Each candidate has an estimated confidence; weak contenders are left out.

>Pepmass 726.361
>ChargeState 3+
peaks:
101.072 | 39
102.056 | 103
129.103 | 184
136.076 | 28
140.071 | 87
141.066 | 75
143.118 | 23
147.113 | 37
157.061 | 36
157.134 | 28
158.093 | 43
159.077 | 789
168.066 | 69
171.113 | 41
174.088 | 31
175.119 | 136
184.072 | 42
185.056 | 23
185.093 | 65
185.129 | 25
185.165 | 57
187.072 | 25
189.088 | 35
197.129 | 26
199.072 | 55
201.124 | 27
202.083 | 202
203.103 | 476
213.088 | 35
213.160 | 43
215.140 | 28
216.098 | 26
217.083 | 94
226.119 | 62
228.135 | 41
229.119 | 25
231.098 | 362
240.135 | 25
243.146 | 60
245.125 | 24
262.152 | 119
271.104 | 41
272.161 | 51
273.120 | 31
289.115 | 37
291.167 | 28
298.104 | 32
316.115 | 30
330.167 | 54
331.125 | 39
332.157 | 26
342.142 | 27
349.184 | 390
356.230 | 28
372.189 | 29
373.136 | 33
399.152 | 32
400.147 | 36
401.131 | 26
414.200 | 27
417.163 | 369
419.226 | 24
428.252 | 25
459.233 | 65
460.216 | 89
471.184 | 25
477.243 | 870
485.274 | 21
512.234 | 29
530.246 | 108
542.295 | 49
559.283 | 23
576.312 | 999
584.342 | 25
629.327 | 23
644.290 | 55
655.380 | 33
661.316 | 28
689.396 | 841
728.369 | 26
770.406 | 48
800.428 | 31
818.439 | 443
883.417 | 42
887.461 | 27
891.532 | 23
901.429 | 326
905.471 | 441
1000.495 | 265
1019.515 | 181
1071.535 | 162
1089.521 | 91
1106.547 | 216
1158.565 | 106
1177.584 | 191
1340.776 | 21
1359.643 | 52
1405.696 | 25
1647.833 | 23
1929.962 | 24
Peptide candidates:
  TEE(+57.02)LNKEVASNSELVQSSR [85%]
Formula: C88H149N27O37 | Bonds covered: 17 of 18 | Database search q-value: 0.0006 | Protein: Keratin, type I cytoskeletal 16 (KRT16, P08779) | Protein's organism: Homo sapiens | Residues the ladder does not order: T1-E2
Identified fragments:
175.12	y1
262.15	y2
349.18	y3
477.24	y4
576.31	y5
689.40	y6
818.44	y7
905.47	y8
1019.52	y9
1106.55	y10
1177.58	y11
1405.70	y13
1647.83	y15
231.10	b2
417.16	b3
530.25	b4
644.29	b5
901.43	b7
1000.50	b8
1071.54	b9
1158.57	b10
1359.64	b12
158.09	y1-NH3
245.13	y2-NH3
332.16	y3-NH3
459.23	y4-H2O
460.22	y4-NH3
559.28	y5-NH3
800.43	y7-H2O
887.46	y8-H2O
1089.52	y10-NH3
1929.96	y17-NH3
213.09	b2-H2O
399.15	b3-H2O
512.23	b4-H2O
883.42	b7-H2O
203.10	a2
141.07	int AS-H2O
143.12	int VA-CO
159.08	int AS
171.11	int VA
174.09	int SN-CO
184.07	int SN-H2O
185.17	int LV-CO
189.09	int SE-CO
199.07	int SE-H2O
201.12	int EV-CO
202.08	int SN
213.16	int LV
216.10	int QS
217.08	int SE
228.14	int LN
229.12	int EV
243.15	int NK
271.10	int SNS-H2O
273.12	int ASN
289.12	int SNS
298.10	int EE(+57.02)-H2O
316.12	int EE(+57.02)
330.17	int SEL
331.13	int NSE
356.23	int LNK
372.19	int NKE
414.20	int E(+57.02)LN
428.25	int KEVA
485.27	int LNKE
542.30	int E(+57.02)LNK
101.07	Q immonium
102.06	E immonium

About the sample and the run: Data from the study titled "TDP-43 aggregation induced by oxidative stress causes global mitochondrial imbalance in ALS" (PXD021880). Organism(s): Mus musculus. The sample was digested using trypsin. The mass spectrometer used for acquisition was Q Exactive HF. The peak lists were processed by MaxQuant, which moves fragments of known charge to their 1+ m/z.